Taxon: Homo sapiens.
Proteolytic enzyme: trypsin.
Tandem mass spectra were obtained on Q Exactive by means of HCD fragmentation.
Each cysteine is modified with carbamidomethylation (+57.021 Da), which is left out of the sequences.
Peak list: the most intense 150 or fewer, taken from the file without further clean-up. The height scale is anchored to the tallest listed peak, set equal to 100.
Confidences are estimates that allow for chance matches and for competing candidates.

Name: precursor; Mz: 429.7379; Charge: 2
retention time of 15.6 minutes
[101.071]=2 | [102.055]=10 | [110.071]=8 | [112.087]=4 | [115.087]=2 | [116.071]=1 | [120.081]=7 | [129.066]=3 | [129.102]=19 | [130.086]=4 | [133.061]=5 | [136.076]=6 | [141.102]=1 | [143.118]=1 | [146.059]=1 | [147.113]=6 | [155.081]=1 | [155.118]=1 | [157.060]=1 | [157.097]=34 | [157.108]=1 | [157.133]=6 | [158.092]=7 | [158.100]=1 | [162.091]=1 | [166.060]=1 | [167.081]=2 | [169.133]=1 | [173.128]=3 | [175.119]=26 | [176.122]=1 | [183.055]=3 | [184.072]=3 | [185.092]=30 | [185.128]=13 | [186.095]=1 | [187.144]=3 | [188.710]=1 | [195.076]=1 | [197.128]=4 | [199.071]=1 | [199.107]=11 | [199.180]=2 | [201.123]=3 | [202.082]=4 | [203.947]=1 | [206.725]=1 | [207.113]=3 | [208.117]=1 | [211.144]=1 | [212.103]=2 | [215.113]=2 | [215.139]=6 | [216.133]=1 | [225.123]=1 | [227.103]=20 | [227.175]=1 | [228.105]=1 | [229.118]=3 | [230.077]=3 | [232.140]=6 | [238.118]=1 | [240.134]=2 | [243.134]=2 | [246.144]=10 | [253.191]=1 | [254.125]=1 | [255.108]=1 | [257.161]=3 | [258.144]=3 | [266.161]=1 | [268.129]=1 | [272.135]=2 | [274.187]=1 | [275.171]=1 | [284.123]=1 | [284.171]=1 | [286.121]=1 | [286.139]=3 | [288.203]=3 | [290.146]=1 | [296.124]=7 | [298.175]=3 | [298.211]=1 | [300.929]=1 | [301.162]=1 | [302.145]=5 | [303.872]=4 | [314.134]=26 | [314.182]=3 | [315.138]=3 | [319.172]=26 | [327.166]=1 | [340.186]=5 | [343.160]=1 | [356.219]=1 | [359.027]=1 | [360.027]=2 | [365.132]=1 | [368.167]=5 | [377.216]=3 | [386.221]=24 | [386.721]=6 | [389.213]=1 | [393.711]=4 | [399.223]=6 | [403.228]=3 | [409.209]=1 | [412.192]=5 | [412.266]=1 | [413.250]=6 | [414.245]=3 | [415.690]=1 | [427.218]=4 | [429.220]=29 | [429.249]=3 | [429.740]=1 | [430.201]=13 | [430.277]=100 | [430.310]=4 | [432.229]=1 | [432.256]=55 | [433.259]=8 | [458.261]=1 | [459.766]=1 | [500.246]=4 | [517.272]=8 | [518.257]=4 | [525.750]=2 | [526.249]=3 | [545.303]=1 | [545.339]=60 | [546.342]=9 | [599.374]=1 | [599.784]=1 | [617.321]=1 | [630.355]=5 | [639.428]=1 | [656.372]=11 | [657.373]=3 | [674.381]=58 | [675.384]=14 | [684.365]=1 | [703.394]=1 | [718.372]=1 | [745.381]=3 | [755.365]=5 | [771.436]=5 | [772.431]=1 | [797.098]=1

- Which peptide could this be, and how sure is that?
  SPEIISGR
Conf.: 99%
Other candidates: -

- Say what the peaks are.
  102.055,immonium E
112.087,immonium R-NH3
157.097,a2
157.108,y1-H2O
158.092,y1-NH3
167.081,b2-H2O
173.128,internal-IS-CO
175.119,y1
176.122,y1+i
185.092,b2
186.095,b2+i
199.107,internal-PE-CO
199.180,internal-II-CO
201.123,internal-IS
215.113,y2-NH3
215.139,internal-EI-CO
225.123,internal-EI-H2O
227.103,internal-PE
227.175,internal-II
228.105,internal-PE+i
232.140,y2
240.134,internal-ISG-H2O
243.134,internal-EI
258.144,internal-ISG
286.139,a3
296.124,b3-H2O
301.162,y3-H2O
302.145,y3-NH3
314.134,b3
315.138,b3+i
319.172,y3
340.186,internal-PEI
356.219,internal-EII
377.216,y7-H2O^2
386.221,y7^2
386.721,y7^2+i
399.223,a4
409.209,b4-H2O
414.245,y4-H2O
427.218,b4
429.740,p^2
432.256,y4
433.259,y4+i
545.339,y5
546.342,y5+i
656.372,y6-H2O
657.373,y6-H2O+i
674.381,y6
675.384,y6+i
771.436,y7

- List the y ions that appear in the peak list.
  y1, y2, y3, y4, y5, y6 and y7.

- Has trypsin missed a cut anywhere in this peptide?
  None present.

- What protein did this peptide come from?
  Mitochondrial pyruvate carrier 1-like protein (MPC1L, P0DKB6), residues 49 to 56; it is shared, with other genes numbering 1.

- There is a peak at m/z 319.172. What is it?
  Peak at m/z 319.172, assigned y3: the last 3 residues (SGR), charge 1+.